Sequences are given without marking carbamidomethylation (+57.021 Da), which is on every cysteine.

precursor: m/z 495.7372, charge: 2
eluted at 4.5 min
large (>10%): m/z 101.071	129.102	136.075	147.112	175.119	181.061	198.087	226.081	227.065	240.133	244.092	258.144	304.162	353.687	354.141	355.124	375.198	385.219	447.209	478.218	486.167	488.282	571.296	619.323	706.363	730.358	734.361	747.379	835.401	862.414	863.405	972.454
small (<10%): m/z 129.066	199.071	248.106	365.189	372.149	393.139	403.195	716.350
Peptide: QDQMIAER - confident, 99%
Modifications: none
Calculated monoisotopic mass: 989.4600 Da
Error: -0.2 ppm
Bond coverage: 7 of 7
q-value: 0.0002
Residues whose order the peaks leave open: none
Labelled peaks:
y1: 175.119
y2: 304.162
y3: 375.198
y4: 488.282
y5: 619.323
y6: 747.379
y7: 862.414
b2: 244.092
b3: 372.149
y6-NH3: 730.358
y6-H2O^2+: 365.189
b2-H2O: 226.081
b2-NH3: 227.065
b3-H2O: 354.141
b3-NH3: 355.124
b4-NH3: 486.167
a1: 101.071

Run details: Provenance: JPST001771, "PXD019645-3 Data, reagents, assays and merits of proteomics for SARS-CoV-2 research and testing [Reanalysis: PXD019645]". Conditions of this sample: material: cells. Digestion was done with trypsin. Measured on Orbitrap Fusion Lumos.